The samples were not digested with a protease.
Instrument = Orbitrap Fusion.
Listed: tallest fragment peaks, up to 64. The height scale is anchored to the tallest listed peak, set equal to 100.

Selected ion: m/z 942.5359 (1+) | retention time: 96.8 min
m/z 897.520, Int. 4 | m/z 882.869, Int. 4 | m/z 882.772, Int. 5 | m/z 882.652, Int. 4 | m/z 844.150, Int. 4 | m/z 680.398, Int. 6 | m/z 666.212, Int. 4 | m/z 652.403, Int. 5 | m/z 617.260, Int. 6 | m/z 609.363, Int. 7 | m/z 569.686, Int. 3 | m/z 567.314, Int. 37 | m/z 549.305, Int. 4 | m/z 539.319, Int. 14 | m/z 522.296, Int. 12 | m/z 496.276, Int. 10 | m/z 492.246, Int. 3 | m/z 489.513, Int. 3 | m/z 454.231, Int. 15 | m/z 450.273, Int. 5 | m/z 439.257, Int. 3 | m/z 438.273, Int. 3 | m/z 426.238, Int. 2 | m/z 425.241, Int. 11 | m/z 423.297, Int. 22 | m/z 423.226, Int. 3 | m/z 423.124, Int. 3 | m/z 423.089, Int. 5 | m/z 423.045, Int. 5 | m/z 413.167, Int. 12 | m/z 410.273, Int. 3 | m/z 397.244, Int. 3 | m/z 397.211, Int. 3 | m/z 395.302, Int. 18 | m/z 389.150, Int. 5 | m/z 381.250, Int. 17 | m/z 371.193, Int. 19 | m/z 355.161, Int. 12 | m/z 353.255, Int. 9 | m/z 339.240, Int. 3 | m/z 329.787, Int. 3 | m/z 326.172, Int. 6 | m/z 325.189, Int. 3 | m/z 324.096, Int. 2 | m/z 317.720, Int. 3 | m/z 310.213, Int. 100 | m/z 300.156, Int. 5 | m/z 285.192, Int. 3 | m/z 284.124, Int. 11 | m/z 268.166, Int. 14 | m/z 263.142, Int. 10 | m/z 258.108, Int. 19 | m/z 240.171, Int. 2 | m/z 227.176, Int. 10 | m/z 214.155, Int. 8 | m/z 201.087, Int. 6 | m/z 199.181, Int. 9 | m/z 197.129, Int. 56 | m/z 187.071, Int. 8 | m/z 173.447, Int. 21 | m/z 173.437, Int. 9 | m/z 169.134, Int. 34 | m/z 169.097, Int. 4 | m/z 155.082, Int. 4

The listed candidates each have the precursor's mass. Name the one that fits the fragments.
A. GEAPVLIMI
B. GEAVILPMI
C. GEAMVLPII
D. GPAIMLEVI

GEAPVLIMI, choice A. Number of matched b and y ions: 7 for A, 4 for B, 3 for C and 1 for D.

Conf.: 0.98
What each peak is: {"b2": 187.071, "b3": 258.108, "y2": 263.142, "b4": 355.161, "a5": 426.238, "b5": 454.231, "a6": 539.319, "b6-18": 549.305, "b6": 567.314, "a7": 652.403, "b7": 680.398}